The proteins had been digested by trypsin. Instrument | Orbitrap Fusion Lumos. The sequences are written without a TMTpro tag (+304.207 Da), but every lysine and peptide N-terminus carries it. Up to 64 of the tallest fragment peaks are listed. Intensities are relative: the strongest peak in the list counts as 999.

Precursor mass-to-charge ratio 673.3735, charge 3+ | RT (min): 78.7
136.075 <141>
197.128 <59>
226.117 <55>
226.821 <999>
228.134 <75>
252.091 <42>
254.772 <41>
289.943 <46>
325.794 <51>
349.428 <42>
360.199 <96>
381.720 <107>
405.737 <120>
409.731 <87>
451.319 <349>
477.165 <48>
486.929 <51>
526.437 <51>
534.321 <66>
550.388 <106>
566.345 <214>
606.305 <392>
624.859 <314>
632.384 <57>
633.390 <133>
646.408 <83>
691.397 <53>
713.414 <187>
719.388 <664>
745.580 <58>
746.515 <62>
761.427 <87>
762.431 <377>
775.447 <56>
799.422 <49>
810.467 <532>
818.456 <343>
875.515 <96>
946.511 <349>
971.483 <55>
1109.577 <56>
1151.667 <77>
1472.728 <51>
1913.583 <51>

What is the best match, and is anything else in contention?
DGEIVQYVPFDK (firm, 99%)

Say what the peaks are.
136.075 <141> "imm(Y)"
197.128 <59> "int VP"
226.117 <55> "unassigned"
226.821 <999> "unassigned"
228.134 <75> "int VQ"
252.091 <42> "unassigned"
254.772 <41> "unassigned"
289.943 <46> "unassigned"
325.794 <51> "unassigned"
349.428 <42> "unassigned"
360.199 <96> "unassigned"
381.720 <107> "unassigned"
405.737 <120> "y4++"
409.731 <87> "unassigned"
451.319 <349> "y1"
477.165 <48> "unassigned"
486.929 <51> "unassigned"
526.437 <51> "unassigned"
534.321 <66> "unassigned"
550.388 <106> "unassigned"
566.345 <214> "y2"
606.305 <392> "b3"
624.859 <314> "unassigned"
632.384 <57> "unassigned"
633.390 <133> "unassigned"
646.408 <83> "unassigned"
691.397 <53> "a4"
713.414 <187> "y3"
719.388 <664> "b4"
745.580 <58> "unassigned"
746.515 <62> "unassigned"
761.427 <87> "unassigned"
762.431 <377> "y10-H2O++"
775.447 <56> "unassigned"
799.422 <49> "unassigned"
810.467 <532> "y4"
818.456 <343> "b5"
875.515 <96> "unassigned"
946.511 <349> "b6"
971.483 <55> "unassigned"
1109.577 <56> "b7"
1151.667 <77> "unassigned"
1472.728 <51> "unassigned"
1913.583 <51> "unassigned"